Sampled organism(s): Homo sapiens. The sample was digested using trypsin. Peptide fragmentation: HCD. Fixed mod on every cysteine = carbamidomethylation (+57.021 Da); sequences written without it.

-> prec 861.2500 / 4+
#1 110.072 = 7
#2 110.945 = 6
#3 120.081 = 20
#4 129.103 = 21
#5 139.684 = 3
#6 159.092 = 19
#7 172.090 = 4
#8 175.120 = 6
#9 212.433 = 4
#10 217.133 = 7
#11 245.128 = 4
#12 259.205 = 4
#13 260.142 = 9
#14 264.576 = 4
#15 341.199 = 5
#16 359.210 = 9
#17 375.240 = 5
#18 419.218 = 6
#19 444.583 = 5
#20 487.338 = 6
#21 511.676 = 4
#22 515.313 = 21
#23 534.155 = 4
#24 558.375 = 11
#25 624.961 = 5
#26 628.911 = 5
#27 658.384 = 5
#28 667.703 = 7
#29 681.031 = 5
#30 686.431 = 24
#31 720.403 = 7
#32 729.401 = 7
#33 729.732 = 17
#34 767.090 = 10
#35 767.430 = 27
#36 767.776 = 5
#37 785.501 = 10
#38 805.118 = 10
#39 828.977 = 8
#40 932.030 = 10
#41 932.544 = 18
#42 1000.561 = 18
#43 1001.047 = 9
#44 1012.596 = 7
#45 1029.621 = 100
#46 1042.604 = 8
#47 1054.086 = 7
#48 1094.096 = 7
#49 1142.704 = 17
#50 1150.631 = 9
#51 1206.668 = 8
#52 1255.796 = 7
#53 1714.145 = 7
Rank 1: MKVFHLSLSQSVVLRHHWILPFVQALKAR via the M+1 peak
Conf.: 85%
Modified residues: none
Formula: C162H258N46O35S
Bonds covered: 13 of 28
Protein: U6 snRNA phosphodiesterase 1 (USB1, Q9BQ65)
Neutral mass: 3440.971 Da (M+1 peak)
Order not shown by the fragments: M1-K2, F4-V12, V13-H16, P21-F22, L26-A28
Explained peaks: 110.072 [immonium H]; 120.081 [immonium F]; 159.092 [immonium W]; 175.120 [y1]; 245.128 [b4-NH3++]; 260.142 [b2]; 341.199 [b3-H2O]; 359.210 [b3]; 375.240 [KVF internal]; 487.338 [y4]; 515.313 [y9++]; 558.375 [y5]; 686.431 [y6]; 720.403 [b13-NH3++]; 729.401 [b18+++]; 729.732 [b18+++ isotope]; 767.090 [b19+++]; 767.430 [b19+++ isotope]; 785.501 [y7]; 932.030 [b16++]; 1000.561 [b17++]; 1012.596 [y9-NH3]; 1029.621 [y9]; 1042.604 [y17++]; 1142.704 [y10]; 1206.668 [b20++]; 1255.796 [y11]